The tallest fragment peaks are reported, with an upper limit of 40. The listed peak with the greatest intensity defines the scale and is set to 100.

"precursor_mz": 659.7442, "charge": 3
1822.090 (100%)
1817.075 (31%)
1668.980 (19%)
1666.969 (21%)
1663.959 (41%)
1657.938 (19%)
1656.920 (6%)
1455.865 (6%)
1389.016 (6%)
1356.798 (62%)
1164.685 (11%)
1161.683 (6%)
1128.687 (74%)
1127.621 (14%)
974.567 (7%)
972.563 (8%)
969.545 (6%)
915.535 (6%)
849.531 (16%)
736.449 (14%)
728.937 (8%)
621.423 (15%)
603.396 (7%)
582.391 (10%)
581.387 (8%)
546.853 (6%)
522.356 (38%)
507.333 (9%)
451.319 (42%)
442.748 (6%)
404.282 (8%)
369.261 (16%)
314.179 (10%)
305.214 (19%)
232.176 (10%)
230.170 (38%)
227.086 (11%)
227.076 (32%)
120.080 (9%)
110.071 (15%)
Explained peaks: 305.214 tag ion, 369.261 b1 2+, 451.319 y1, 507.333 b3 2+, 522.356 y2, 621.423 y3, 736.449 y4, 849.531 y5, 1127.621 y7, 1128.687 b4, 1356.798 b6, 1455.865 b7
Potential peptides:
1. (+304.21)-K(+304.21)LYDIDVAK(+304.21)	high, 99%
Modified residues: a TMTpro tag on the N-terminus, a TMTpro tag on K1 and a TMTpro tag on K9 | Backbone bonds with an ion: 8 of 8 | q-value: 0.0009 | Observed mass: 1976.211 Da | Order not shown by the fragments: none

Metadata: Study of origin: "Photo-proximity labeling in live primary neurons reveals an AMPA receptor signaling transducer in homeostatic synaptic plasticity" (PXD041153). Origin (species): Rattus norvegicus. Recorded for this sample: material: primary neurons. Digest: trypsin. The instrument was Orbitrap Exploris 480. Fragment m/z values are singly charged equivalents where a charge could be assigned, and as recorded otherwise.